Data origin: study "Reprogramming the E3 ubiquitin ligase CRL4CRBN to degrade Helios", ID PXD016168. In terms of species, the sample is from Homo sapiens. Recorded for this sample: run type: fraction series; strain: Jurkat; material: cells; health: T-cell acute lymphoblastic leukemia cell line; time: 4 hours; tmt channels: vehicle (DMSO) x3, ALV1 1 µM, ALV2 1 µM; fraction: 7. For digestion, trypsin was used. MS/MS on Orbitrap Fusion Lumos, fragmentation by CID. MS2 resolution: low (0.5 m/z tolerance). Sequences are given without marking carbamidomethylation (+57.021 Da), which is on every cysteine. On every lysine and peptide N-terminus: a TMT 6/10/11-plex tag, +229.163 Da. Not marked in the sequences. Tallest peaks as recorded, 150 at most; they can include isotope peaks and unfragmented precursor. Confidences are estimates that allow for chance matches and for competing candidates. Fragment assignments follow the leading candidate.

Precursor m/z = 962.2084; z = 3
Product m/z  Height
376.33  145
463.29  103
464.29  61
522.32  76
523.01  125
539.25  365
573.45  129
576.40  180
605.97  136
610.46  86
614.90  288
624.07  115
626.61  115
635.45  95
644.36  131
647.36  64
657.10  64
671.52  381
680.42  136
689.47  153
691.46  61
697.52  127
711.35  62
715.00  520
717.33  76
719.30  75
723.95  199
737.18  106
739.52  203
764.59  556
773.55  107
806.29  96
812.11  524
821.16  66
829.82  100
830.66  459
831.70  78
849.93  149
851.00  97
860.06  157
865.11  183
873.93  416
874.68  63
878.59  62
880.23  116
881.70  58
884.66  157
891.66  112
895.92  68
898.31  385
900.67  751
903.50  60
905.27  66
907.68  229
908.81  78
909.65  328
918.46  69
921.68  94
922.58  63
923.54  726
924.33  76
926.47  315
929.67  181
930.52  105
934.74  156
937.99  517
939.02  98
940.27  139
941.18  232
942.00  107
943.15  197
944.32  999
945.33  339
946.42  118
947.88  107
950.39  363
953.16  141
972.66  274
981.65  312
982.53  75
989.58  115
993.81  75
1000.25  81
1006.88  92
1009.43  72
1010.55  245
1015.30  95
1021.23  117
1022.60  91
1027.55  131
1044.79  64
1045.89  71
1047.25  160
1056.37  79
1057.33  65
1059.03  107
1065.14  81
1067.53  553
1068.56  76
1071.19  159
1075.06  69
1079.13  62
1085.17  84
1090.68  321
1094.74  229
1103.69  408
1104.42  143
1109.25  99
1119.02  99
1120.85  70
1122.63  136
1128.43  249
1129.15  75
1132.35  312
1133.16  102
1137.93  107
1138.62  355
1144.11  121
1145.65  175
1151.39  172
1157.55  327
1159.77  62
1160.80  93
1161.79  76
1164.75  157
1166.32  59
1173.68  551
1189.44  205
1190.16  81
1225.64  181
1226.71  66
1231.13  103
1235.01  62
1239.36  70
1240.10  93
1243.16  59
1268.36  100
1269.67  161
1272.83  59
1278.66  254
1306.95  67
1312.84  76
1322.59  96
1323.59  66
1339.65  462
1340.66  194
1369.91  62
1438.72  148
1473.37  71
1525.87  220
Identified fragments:
539.25 → y5
610.46 → y6 +A
697.52 → y7 +S
923.54 → y9 +PE
1010.55 → y10 +S
1067.53 → y11 +G
1138.62 → y12 +A
1225.64 → y13 +S
1339.65 → y14 +N
1438.72 → y15 +V
989.58 → y20^2
1243.16 → y25^2
739.52 → b5
907.68 → b7 +PA
1044.79 → b8 +H
523.01 → b8^2
1145.65 → b9 +T
573.45 → b9^2
624.07 → b10^2 +T
723.95 → b12^2 +LS
773.55 → b13^2 +V
830.66 → b14^2 +N
873.93 → b15^2 +S
909.65 → b16^2 +A
937.99 → b17^2 +G
981.65 → b18^2 +S
1094.74 → b20^2 +PE
1173.68 → b22^2 +SA
1278.66 → b24^2 +PL
522.32 → y5-NH3
764.59 → b13-H2O^2
865.11 → b15-H2O^2
900.67 → b16-H2O^2
972.66 → b18-H2O^2
1021.23 → b19-H2O^2
1129.15 → b21-H2O^2
1164.75 → b22-H2O^2
680.42 → b11^2 or y7-NH3
908.81 → b7 isotope
1068.56 → y11 isotope
1226.71 → y13 isotope
1340.66 → y14 isotope
Matches:
1. GILILPAHTTLSVNSAGSPESAPLGPR 99%
Modifications: only the fixed ones
Mass error: +0.4 ppm
Cleavages seen: 17 of 26
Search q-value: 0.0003
Source protein: Telomerase-binding protein EST1A (SMG6, Q86US8)
Species: Homo sapiens
Observed mass: 2883.603 Da
Order not fixed by the main ion series: G1-I2, P6-A7, L11-S12, P19-E20, P23-L24, G25-R27